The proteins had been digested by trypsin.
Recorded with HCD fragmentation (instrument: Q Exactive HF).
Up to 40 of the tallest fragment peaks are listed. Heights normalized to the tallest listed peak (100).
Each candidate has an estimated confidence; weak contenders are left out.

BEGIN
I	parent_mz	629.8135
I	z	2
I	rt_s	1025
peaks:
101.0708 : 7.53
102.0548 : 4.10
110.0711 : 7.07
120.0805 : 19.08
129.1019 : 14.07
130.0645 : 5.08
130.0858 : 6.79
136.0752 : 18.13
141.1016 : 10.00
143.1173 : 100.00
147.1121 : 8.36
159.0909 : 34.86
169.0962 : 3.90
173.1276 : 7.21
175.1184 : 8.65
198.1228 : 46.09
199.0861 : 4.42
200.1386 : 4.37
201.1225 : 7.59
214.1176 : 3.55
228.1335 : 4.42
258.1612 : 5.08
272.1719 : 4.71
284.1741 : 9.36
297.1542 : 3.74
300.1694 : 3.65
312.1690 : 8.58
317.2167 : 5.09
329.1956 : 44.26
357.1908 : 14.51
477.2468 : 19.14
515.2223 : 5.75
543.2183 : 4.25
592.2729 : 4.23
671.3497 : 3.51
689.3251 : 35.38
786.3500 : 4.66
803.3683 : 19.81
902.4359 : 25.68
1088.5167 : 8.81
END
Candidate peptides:
#1 [+57.0215]-LWVNPDC[+57.0215]GLK (0.90)
Modifications: carbamidomethylation on the N-terminus and carbamidomethylation on C7
Formula: C56H87N15O16S
Precursor error: -4.1 ppm
Share of listed intensity explained: 63%
Bond coverage: 8 of 9
Residues whose order the peaks leave open: G8-L9
Annotation:
ion	m/z
y1-18	129.1019
y1-17	130.0858
a1	143.1173
y1	147.1121
imm W	159.0909
internal VN	214.1176
y3	317.2167
a2	329.1956
b2	357.1908
y4	477.2468
internal PDC[+57.0215]GL	543.2183
y5	592.2729
y6	689.3251
y7	803.3683
y8	902.4359
y9	1088.5167